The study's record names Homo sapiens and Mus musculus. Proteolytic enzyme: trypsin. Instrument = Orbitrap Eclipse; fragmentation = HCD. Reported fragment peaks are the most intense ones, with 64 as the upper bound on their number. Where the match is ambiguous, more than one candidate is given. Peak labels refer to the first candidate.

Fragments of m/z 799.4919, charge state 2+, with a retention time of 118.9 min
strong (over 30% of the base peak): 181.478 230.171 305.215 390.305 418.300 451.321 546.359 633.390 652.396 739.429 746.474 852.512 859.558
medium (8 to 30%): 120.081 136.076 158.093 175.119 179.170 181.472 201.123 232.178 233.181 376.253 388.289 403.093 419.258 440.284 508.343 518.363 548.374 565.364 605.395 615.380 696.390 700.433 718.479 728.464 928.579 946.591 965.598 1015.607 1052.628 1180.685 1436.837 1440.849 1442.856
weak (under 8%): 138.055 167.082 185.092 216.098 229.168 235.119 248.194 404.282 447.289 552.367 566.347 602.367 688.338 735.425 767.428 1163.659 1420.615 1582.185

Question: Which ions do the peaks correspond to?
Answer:
| m/z | ion |
|---|---|
| 451.321 | y(1) +K(tmtpro) |
| 508.343 | y(2) +G |
| 565.364 | y(3) +G |
| 652.396 | y(4) +S |
| 739.429 | y(5) +S |
| 852.512 | y(6) +L |
| 965.598 | y(7) +I |
| 1052.628 | y(8) +S |
| 1180.685 | y(9) +Q |
| 418.300 | b(1) +(tmtpro)-I |
| 546.359 | b(2) +Q |
| 633.390 | b(3) +S |
| 746.474 | b(4) +I |
| 859.558 | b(5) +L |
| 946.591 | b(6) +S |
| 1163.659 | y(9)-NH3 |
| 615.380 | b(3)-H2O |
| 728.464 | b(4)-H2O |
| 928.579 | b(6)-H2O |
| 1015.607 | b(7)-H2O |
| 390.305 | a(1) |
| 518.363 | a(2) |
| 605.395 | a(3) |
| 718.479 | a(4) |
| 201.123 | int(SI) |
| 216.098 | int(QS) |
| 305.215 | tag ion |

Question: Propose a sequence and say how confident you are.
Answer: (tmtpro)-IQSILSSGGK(tmtpro)
Conf.: 99%

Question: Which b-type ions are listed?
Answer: b1, b2, b3, b4, b5 and b6.

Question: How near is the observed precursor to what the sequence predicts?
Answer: Theory gives m/z 799.4921; the error is then -0.2 ppm.

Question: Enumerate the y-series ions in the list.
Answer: y1, y2, y3, y4, y5, y6, y7, y8 and y9.

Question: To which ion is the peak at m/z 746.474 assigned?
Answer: What appears at m/z 746.474 is b(4), namely the first 4 residues (IQSI), charge 1+.